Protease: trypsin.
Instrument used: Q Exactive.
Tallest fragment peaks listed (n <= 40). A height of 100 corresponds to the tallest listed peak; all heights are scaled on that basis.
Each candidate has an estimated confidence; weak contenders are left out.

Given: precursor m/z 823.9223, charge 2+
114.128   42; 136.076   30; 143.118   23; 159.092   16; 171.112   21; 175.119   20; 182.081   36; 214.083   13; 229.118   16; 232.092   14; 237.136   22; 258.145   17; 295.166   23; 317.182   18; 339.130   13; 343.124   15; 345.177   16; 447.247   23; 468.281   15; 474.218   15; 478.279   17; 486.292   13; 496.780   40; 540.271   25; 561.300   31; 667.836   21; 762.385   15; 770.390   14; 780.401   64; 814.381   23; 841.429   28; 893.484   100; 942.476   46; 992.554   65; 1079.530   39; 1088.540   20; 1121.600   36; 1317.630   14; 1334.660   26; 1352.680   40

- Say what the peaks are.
  - y1 +Y, 182.081
- y2 +L, 295.166
- b2 +VH, 237.136
- b4 +IQ, 478.279
- b7 +SSQ, 780.401
- b8 +I, 893.484
- b8 2+, 447.247
- b9 +V, 992.554
- b9 2+, 496.780
- b10 +E, 1121.600
- b10 2+, 561.300
- b13 +SSG, 1352.680
- b7-H2O, 762.385
- b13-H2O, 1334.660
- b13-H2O 2+, 667.836
- int. GL-CO, 143.118
- int. GL, 171.112
- int. SSG-H2O, 214.083
- int. VE, 229.118
- int. SSG, 232.092
- int. SGL, 258.145
- int. SSGL, 345.177
- Imm-Y, 136.076

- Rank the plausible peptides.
  * VHIQSSQIVESSGLY (confidence 0.99)

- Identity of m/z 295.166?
  m/z: 295.166 | Ion: y2 | Description: the last 2 residues (LY), charge 1+

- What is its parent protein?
  Cell surface glycoprotein MUC18 (Mcam, Q8R2Y2), residues 190 to 204.

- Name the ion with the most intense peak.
  m/z 893.484 corresponds to b8, i.e. the first 8 residues (VHIQSSQI), charge 1+.